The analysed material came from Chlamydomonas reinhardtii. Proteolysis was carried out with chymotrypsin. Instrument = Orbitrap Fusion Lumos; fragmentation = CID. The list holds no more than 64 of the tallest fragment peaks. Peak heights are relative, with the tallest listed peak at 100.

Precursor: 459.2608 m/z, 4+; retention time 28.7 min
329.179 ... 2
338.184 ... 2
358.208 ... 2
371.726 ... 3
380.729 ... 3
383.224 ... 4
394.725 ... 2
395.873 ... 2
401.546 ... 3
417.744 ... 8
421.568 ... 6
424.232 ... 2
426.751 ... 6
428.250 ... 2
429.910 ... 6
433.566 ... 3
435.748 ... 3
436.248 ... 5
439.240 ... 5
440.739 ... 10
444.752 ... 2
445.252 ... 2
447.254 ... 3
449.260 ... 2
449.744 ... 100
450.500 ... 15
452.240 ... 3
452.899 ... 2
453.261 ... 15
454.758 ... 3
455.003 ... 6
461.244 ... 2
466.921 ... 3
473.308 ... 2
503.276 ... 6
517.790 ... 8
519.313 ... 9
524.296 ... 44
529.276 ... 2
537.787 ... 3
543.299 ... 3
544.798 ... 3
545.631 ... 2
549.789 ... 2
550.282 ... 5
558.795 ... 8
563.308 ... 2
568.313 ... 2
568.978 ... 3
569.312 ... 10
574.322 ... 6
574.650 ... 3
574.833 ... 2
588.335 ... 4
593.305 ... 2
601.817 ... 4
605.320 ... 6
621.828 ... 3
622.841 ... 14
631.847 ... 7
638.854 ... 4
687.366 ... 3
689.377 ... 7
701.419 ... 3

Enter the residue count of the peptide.
Residues: 17.

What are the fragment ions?
int. ASAV 329.179 | b4 358.208 | y7-H2O++ 371.726 | y7++ 380.729 | y10+++ 383.224 | b11+++ 401.546 | b12+++ 439.240 | y8++ 449.260 | prec-H2O++++ 454.758 | prec-NH3++++ 455.003 | y9++ 517.790 | y5 519.313 | b10-NH3++ 529.276 | b10++ 537.787 | y15+++ 545.631 | b16+++ 568.313 | y16+++ 569.312 | b11-NH3++ 593.305 | b11++ 601.817 | y11++ 638.854 | b7 687.366 | y12++ 689.377

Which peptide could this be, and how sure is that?
KASAVTELHHQLTASKL [0.99]

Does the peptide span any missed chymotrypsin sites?
Missed cleavages: 2; C-terminal to L8 and L12.

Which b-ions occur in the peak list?
b4, b7, b10, b11, b12 and b16.